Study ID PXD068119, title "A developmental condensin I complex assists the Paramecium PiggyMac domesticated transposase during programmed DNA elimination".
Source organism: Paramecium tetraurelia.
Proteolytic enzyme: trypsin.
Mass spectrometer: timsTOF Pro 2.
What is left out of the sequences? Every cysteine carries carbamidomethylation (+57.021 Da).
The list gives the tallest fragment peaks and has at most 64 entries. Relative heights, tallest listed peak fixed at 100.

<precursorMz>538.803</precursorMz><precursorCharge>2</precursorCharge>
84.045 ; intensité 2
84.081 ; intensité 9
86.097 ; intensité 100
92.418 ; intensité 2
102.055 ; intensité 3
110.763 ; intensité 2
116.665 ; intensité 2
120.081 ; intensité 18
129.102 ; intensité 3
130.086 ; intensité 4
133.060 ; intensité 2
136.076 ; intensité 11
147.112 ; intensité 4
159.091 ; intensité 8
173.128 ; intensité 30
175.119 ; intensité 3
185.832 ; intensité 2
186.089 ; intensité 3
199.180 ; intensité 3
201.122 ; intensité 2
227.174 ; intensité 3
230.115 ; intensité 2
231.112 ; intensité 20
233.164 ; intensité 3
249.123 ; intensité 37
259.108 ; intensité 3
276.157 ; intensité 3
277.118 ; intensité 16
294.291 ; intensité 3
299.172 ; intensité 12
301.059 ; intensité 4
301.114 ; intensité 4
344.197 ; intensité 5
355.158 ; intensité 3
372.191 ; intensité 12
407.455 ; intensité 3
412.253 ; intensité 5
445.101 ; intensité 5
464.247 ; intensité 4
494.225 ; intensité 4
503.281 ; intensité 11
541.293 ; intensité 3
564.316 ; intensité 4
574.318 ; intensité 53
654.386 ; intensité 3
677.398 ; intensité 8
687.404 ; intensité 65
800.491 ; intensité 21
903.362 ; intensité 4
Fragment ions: y1 = 147.11, y2 = 276.16, y6 = 687.40, y7 = 800.49, b2 = 277.12, b4 = 503.28, b5 = 574.32, y1-18 = 129.10, y1-17 = 130.09, b2-18 = 259.11, b3-18 = 372.19, a1 = 102.06, a2 = 249.12, internal-AN = 186.09, internal-IL-28 = 199.18, internal-IL = 227.17, internal-LAN = 299.17, internal-ILAN = 412.25, imm(E-18) = 84.05, imm(K-17) = 84.08, imm(L/I) = 86.10, imm(F) = 120.08
Best hit: EFILANLEK
Probability: 99%
Explained intensity: 73%
Bond coverage: 6 of 8
Protein's organism: Paramecium tetraurelia
Residues the ladder does not order: E1-F2, N6-L7